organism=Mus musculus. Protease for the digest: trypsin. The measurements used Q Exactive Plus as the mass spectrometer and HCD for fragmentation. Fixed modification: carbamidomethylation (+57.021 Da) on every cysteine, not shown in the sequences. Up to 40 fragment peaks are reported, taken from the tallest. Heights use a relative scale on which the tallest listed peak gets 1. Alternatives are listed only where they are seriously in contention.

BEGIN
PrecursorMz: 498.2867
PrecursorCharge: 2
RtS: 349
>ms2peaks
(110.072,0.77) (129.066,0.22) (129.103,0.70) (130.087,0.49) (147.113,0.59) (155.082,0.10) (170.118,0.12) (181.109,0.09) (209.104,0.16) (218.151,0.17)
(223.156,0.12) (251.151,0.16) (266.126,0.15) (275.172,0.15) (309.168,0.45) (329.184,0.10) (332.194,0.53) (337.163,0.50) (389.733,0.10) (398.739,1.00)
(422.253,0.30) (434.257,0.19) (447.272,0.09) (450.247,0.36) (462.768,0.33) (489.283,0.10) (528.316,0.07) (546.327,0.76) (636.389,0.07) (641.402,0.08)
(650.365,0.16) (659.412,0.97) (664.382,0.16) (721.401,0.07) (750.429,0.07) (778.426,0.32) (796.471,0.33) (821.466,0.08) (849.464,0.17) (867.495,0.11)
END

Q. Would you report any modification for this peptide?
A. Yes, the peptide has hydroxyisobutyrylation on K6.

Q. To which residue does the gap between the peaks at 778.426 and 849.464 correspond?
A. Observed difference: 71.038. Matching residue: alanine (A). Residue mass: 71.037.

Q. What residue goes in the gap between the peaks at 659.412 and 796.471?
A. The residue mass of histidine (H) is 137.059, which matches the gap of 137.059.

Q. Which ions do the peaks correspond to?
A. y7++ (398.739); y6 (659.412); imm. H (110.072); y5 (546.327); y1-H2O (129.103); y1 (147.113); y4 (332.194); b4 (337.163); y1-NH3 (130.087); a4 (309.168); b5 (450.247); y9++ (462.768); y7 (796.471); b8 (778.426); a5 (422.253); b2 (129.066); y8++ (434.257); b9 (849.464); y2 (218.151); int HL (251.151); int AH (209.104); b6 (664.382); int GAH (266.126); y3 (275.172); int HL-CO (223.156); parent-H2O++ (489.283); int K(+86.04)GG (329.184); int AH-CO (181.109); a9 (821.466); a8 (750.429); b7 (721.401); a6 (636.389)

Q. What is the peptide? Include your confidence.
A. AGAHLK(+86.04)GGAK (probable, 90%)

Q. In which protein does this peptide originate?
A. Glyceraldehyde-3-phosphate dehydrogenase (Gapdh, P16858), residues 106 to 115; the same sequence is also encoded elsewhere (other genes: 3).